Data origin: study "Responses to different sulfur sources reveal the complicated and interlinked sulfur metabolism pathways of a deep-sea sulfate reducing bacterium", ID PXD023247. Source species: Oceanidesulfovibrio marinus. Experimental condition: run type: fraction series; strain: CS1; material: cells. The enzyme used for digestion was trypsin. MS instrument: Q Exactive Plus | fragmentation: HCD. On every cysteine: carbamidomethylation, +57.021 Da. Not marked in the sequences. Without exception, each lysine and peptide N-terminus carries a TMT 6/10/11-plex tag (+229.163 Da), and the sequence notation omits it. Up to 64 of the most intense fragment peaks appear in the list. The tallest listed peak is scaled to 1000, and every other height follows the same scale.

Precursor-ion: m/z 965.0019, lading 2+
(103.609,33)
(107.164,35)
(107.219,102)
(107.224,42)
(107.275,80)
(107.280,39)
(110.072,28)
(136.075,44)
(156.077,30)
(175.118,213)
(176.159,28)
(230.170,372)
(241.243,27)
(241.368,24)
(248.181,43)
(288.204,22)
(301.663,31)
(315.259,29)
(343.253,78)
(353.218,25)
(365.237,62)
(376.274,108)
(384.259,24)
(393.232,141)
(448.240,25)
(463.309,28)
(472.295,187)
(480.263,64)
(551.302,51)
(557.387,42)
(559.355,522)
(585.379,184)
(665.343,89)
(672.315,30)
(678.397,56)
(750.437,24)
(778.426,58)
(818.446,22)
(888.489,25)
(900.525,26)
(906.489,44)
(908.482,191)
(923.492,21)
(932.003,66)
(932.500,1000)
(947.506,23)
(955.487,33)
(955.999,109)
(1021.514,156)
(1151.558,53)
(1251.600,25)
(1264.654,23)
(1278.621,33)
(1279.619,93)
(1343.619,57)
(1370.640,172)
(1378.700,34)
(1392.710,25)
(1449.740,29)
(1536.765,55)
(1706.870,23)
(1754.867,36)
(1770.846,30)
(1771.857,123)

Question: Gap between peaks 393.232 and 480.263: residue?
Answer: Subtraction gives 87.031, which matches the residue mass of serine (S) (87.032).

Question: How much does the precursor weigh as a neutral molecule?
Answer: By the relation M = (m/z − 1.00728) × 2, M is 1927.989 Da.

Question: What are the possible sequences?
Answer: YSANIQDYAN(deam)GTLIR (very strong, 99%)

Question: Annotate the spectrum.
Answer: 559.36 = y5, 230.17 = tag ion, 175.12 = y1, 908.48 = y8, 1370.64 = b10, 1021.51 = b7, 393.23 = b1, 956.00 = precursor-H2O 2+, 665.34 = b4, 480.26 = b2, 365.24 = a1, 778.43 = b5, 1536.77 = y14, 1151.56 = y10, 551.30 = b3, 906.49 = b6, 136.08 = imm(Y), 1754.87 = b14, 1378.70 = y12, 1449.74 = y13, 888.49 = b6-H2O, 750.44 = a5, 384.26 = y3-NH3, 1264.65 = y11, 288.20 = y2

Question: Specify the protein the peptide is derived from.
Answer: Uncharacterized protein (E8L03_09995, A0ABX6NGH8), residues 224 to 238 (shared; other genes: 1).

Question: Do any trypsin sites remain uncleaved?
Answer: There are none.

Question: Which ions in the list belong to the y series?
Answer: y1, y2, y5, y8, y10, y11, y12, y13 and y14.

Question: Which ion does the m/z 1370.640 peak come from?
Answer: m/z 1370.640: b10, the first 10 residues (YSANIQDYAN), charge 1+.